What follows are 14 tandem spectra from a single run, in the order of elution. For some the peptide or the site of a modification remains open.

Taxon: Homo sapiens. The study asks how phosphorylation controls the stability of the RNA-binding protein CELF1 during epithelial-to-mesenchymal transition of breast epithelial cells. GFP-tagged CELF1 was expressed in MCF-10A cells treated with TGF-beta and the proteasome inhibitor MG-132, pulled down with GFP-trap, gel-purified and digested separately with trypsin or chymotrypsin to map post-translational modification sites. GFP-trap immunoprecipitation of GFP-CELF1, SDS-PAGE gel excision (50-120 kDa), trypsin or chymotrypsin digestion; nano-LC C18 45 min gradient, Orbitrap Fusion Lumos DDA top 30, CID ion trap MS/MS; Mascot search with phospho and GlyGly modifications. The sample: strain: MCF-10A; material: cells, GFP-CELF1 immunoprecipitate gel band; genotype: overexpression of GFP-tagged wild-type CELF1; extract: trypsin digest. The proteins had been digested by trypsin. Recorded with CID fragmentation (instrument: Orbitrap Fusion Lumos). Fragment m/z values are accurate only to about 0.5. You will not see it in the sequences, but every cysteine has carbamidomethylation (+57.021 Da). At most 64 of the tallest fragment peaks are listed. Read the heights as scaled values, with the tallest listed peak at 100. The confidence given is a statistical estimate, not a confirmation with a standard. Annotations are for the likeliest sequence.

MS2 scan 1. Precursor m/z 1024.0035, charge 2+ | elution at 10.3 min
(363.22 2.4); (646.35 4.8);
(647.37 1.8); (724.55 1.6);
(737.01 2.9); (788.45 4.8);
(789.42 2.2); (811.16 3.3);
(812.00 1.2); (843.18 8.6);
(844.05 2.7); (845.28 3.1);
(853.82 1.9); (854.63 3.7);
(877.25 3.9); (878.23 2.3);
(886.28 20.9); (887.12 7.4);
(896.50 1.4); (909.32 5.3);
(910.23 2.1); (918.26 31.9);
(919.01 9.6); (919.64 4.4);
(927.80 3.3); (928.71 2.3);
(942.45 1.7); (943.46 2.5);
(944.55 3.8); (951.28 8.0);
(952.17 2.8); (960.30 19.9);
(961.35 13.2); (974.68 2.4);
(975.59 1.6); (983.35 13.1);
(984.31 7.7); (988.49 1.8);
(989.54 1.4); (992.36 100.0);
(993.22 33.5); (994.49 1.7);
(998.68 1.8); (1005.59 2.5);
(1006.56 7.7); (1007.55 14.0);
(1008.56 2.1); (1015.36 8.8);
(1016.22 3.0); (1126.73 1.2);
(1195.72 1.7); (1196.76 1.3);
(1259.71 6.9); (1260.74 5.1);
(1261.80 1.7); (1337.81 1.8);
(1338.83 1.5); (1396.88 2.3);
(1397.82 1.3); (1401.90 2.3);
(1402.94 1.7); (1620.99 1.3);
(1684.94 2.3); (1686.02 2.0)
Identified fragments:
  363.22 y3
  646.35 y6
  1259.71 y11
  1396.88 y12
  918.26 y16++
  974.68 y17++
  788.45 b7
  1401.90 b12
  1684.94 b15
  843.18 b15++
  951.28 b17++
  1015.36 precursor-H2O++
  647.37 y6 13C
  789.42 b7 13C
  1260.74 y11 13C
  1397.82 y12 13C
  1402.94 b12 13C
  1686.02 b15 13C
ID: VLPGM[+15.9949]HHPIQM[+15.9949]KPADSEK
Chance of being right: 0.98
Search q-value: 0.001

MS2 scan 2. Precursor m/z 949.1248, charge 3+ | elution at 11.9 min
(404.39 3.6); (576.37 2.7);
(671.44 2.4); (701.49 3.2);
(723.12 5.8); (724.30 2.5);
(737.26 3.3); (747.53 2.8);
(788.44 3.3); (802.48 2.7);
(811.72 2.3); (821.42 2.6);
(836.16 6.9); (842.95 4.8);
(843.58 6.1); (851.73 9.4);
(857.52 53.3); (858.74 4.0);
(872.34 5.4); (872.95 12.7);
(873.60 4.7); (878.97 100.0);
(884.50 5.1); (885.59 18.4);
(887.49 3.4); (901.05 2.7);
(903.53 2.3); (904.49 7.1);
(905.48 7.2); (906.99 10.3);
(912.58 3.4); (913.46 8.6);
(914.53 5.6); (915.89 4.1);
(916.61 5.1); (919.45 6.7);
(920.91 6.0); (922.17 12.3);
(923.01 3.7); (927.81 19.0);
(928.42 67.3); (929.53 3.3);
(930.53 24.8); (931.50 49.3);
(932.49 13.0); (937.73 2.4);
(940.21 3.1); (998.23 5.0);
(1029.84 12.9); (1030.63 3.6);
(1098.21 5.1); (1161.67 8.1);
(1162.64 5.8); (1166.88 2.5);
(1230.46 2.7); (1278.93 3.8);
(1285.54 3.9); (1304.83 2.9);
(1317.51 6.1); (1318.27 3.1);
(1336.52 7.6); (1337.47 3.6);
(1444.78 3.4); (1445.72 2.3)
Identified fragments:
  1161.67 y10
  1444.78 y13
  723.12 y13++
  1029.84 y18++
  1098.21 y19++
  788.44 b7
  885.59 b8
  701.49 b12++
  842.95 b15++
  928.42 y8-NH3
  857.52 a8
  851.73 y15-H2O++ or y15-NH3++
  929.53 y8-NH3 13C
  1162.64 y10 13C
  1445.72 y13 13C
ID: VLPGM[+15.9949]HHPIQM[+15.9949]KPADSEKNNAVEDR
Chance of being right: 0.90
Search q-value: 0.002

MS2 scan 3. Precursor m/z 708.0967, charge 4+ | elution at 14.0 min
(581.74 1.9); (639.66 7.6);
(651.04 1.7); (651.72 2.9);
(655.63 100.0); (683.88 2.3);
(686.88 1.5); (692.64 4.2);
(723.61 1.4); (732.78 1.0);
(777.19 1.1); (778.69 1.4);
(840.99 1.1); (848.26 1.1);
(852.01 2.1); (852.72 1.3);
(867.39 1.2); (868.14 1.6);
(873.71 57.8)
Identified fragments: nothing assigned
ID: VLPGM[+15.9949]HHPIQMKPADSEKNNAVEDR
Chance of being right: 0.35
Could also be: VLPGMHHPIQM[+15.9949]KPADSEKNNAVEDR - 0.25

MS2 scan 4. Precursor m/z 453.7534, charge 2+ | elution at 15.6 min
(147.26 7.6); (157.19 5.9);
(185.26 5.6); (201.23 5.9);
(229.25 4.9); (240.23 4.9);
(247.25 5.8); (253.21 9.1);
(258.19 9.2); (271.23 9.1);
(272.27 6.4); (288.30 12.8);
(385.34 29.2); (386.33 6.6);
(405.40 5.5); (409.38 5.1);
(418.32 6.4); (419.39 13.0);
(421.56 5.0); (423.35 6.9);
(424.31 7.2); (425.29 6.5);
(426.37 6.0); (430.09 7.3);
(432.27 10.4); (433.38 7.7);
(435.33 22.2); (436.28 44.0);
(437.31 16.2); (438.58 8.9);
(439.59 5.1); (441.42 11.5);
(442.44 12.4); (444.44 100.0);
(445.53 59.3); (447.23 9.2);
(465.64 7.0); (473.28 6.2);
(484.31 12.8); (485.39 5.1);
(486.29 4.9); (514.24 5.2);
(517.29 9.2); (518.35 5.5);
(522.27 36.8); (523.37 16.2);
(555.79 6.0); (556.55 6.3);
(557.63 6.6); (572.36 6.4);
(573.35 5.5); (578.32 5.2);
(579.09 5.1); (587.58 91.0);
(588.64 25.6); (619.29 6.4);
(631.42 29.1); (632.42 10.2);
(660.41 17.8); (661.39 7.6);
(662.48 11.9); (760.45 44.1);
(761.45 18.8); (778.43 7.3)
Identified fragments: nothing assigned
ID: unknown

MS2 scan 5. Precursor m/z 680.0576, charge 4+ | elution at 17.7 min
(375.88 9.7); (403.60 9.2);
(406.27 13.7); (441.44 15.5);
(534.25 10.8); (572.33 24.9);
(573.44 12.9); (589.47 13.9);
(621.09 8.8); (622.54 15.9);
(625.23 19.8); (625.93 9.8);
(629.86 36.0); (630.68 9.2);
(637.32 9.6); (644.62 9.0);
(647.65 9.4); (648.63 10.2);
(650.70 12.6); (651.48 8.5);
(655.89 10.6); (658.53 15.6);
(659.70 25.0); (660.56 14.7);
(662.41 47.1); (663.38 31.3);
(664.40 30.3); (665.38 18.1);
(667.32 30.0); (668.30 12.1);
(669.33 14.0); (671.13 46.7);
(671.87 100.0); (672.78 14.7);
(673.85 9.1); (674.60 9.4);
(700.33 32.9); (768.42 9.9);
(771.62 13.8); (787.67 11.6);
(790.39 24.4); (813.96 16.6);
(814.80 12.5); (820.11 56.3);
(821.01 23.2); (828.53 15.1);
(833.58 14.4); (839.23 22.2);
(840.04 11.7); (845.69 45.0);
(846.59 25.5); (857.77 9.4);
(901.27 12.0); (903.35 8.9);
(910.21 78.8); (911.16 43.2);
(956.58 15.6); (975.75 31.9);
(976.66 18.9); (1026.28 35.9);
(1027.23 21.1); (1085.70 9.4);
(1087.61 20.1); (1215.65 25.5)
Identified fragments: nothing assigned
ID: no peptide assigned

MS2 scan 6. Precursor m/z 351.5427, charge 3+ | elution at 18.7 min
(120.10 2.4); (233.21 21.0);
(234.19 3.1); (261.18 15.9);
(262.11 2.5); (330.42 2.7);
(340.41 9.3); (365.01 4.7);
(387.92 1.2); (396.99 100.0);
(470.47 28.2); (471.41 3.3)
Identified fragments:
  340.41 y6++
  396.99 y7++
  470.47 y8++
  261.18 b2
  233.21 a2
  120.10 immonium F
ID: LFIGM[+15.9949]ISKK
Chance of being right: 0.90
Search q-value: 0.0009

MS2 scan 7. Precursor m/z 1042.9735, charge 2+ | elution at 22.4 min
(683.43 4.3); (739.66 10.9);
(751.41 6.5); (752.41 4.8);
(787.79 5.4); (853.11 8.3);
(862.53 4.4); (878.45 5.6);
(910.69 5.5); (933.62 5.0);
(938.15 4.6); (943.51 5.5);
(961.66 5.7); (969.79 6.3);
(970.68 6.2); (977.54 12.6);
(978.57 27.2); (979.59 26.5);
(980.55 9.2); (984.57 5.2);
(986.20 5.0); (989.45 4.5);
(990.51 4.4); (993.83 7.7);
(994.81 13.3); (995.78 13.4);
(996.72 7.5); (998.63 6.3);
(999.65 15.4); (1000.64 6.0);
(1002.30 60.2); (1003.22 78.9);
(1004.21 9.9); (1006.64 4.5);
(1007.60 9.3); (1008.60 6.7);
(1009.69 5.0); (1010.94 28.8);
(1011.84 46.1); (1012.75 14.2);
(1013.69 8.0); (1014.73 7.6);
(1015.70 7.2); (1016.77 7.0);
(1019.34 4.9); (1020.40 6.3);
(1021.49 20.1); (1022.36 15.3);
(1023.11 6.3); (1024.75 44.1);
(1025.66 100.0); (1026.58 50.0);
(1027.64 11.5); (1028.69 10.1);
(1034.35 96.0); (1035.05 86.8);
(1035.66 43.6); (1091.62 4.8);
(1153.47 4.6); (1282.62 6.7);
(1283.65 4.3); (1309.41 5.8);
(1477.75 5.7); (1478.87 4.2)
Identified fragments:
  751.41 y6
  977.54 y8
  1282.62 y11
  853.11 y14++
  943.51 b8-H2O
  1034.35 precursor-H2O++
  1283.65 y11 13C
ID: QHDFFKSAM[+15.9949]PEGYVQER
Chance of being right: 0.90
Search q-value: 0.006

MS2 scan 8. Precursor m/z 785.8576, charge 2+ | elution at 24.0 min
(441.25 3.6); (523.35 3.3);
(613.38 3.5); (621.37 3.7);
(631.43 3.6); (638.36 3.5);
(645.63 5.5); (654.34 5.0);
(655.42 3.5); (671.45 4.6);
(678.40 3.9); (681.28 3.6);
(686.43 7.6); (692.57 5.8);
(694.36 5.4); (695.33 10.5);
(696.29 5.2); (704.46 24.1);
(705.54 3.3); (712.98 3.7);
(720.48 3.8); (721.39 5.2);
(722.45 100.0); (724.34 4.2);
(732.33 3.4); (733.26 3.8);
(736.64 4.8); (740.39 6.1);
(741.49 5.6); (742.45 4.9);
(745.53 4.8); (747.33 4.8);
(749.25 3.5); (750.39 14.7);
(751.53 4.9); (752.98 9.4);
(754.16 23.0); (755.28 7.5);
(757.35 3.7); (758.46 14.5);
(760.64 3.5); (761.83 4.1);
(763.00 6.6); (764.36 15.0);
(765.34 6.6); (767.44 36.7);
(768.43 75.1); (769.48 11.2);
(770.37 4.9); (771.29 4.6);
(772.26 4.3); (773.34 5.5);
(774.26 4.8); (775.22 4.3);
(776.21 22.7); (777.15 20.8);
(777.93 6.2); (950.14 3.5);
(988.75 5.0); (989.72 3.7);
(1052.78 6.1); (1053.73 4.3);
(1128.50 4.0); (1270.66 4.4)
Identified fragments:
  1270.66 y11
  704.46 y12++
  695.33 y12-H2O++
  749.25 b6-NH3
  681.28 a5
ID: YHFNM[+15.9949]GLLM[+15.9949]GEAR
Chance of being right: 0.90
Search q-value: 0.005

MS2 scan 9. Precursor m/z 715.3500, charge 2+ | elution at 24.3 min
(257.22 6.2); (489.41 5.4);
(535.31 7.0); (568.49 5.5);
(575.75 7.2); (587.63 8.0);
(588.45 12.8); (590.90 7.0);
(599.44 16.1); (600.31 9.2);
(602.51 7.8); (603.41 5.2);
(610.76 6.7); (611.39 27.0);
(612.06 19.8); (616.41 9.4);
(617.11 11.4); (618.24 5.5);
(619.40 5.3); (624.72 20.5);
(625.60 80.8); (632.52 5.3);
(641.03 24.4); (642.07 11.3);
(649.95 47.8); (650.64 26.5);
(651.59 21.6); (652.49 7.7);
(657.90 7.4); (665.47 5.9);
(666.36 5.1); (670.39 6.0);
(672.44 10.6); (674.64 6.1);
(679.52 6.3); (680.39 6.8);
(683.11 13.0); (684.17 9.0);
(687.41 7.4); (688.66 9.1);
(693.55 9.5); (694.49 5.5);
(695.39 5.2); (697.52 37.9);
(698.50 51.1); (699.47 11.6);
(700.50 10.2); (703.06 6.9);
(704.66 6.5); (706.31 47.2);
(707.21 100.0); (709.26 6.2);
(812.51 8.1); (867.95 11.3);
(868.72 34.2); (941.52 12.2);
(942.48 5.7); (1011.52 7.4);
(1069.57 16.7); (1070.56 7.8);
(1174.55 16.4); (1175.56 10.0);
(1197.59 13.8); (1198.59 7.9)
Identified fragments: nothing assigned
ID: unidentified

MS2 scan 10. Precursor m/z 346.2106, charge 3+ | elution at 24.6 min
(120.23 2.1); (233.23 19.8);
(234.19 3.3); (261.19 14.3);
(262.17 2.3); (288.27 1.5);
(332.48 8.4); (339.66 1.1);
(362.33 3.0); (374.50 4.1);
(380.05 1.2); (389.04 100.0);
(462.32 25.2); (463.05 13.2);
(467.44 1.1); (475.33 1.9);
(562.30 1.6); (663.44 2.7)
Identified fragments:
  362.33 y3
  475.33 y4
  663.44 y6
  332.48 y6++
  389.04 y7++
  462.32 y8++
  261.19 b2
  562.30 b5
  233.23 a2
  120.23 immonium F
ID: LFIGMISKK
Chance of being right: 0.99
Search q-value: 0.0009

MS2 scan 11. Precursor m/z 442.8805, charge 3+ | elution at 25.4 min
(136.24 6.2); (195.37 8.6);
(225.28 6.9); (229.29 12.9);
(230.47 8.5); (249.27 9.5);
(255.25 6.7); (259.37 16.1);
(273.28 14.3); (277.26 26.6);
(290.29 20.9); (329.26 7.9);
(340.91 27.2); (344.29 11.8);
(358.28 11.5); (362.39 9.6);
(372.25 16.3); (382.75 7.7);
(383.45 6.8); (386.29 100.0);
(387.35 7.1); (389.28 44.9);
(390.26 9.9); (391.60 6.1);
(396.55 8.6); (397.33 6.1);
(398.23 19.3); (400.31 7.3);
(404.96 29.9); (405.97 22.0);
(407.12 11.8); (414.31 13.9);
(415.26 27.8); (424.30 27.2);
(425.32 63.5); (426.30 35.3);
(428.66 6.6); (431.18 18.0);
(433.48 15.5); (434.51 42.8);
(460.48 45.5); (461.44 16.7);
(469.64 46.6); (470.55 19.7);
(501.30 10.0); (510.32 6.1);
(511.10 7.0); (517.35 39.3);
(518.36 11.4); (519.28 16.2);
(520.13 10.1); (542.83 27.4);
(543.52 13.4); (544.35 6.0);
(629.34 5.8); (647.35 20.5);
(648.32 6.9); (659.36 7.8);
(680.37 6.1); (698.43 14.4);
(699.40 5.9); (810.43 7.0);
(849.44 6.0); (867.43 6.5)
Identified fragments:
  389.28 y3
  195.37 y3++
  469.64 b7++
  372.25 y3-NH3
  629.34 y5-NH3
  501.30 y4-NH3 or b4-NH3
  517.35 b8-H2O++ or y8-H2O++
  136.24 immonium Y
  390.26 y3 13C
ID: M[+15.9949]QEIYQELTR
Chance of being right: 0.80

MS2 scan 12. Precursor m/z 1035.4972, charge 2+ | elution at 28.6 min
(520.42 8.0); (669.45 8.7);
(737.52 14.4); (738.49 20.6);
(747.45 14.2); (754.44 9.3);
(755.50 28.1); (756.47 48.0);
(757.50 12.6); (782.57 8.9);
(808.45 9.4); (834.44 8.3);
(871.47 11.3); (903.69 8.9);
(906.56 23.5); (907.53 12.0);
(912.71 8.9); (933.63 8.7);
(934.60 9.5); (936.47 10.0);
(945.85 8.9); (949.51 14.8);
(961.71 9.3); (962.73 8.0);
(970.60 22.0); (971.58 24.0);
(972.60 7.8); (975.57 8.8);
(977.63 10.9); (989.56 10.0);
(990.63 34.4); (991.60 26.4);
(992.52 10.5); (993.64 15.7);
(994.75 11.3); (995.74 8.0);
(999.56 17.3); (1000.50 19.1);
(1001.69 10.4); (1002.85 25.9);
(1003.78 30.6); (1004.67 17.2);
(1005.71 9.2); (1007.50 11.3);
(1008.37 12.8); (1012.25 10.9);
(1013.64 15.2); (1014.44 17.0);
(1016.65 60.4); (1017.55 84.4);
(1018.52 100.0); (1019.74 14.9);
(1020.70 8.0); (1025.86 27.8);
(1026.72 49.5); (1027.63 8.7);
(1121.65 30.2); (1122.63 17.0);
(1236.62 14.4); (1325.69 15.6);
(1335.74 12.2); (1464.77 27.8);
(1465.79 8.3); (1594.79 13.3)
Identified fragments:
  808.45 y8
  936.47 y9
  1121.65 y11
  1236.62 y12
  1335.74 y13
  1464.77 y14
  782.57 y15++
  912.71 y17++
  834.44 b7
  949.51 b8
  1594.79 b14
  1026.72 precursor-H2O++
  1122.63 y11 13C
  1465.79 y14 13C
ID: FVMEVEVDGQKFQGAGSNK
Chance of being right: 0.90
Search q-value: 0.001

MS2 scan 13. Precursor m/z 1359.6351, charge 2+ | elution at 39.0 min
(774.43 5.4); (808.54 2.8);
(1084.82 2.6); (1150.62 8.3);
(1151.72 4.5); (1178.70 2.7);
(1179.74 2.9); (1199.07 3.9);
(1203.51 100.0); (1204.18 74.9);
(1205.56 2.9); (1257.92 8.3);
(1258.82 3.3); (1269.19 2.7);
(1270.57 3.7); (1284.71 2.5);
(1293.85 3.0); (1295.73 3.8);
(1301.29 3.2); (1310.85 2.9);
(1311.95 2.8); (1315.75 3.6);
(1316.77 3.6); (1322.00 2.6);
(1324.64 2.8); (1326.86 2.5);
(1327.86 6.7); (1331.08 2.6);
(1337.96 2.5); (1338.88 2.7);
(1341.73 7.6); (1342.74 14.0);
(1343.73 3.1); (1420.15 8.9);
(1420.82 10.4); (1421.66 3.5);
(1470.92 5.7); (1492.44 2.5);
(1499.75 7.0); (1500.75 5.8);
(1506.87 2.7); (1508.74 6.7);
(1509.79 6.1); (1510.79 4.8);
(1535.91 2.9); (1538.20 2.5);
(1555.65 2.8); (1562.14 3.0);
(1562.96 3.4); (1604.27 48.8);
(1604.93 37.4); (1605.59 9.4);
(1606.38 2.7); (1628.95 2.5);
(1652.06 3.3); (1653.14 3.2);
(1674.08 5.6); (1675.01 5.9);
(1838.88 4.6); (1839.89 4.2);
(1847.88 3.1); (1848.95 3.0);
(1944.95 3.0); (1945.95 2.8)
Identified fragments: nothing assigned
ID: none found

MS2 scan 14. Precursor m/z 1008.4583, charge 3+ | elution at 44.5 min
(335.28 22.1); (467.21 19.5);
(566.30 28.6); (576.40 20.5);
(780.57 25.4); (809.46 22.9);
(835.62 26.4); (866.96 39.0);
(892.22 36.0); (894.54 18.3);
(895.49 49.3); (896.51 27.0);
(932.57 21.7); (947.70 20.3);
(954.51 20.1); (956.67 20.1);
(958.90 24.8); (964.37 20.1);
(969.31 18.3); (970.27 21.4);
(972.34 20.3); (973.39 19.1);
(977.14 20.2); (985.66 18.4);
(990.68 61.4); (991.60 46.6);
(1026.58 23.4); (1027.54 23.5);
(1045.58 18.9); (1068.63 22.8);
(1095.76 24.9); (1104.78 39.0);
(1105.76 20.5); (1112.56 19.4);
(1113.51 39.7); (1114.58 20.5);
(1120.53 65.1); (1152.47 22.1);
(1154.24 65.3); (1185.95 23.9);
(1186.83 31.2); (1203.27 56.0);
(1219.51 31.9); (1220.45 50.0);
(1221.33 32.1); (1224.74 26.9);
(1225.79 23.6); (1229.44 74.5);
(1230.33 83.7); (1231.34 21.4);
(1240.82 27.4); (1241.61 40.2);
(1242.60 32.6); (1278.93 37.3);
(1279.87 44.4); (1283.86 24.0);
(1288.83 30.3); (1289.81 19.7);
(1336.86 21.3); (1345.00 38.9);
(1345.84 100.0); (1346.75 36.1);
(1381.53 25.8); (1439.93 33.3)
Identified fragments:
  335.28 y3
  576.40 y5
  780.57 y7
  894.54 y8
  1112.56 y10
  1240.82 y11
  956.67 b18++
  1224.74 b23++
  1288.83 b24++
  1345.00 b25++
  947.70 b18-H2O++
  1113.51 b21-H2O++
ID: CFGFVSFDNPASAQAAIQAM[+15.9949]NGFQIGMK
Chance of being right: 0.90
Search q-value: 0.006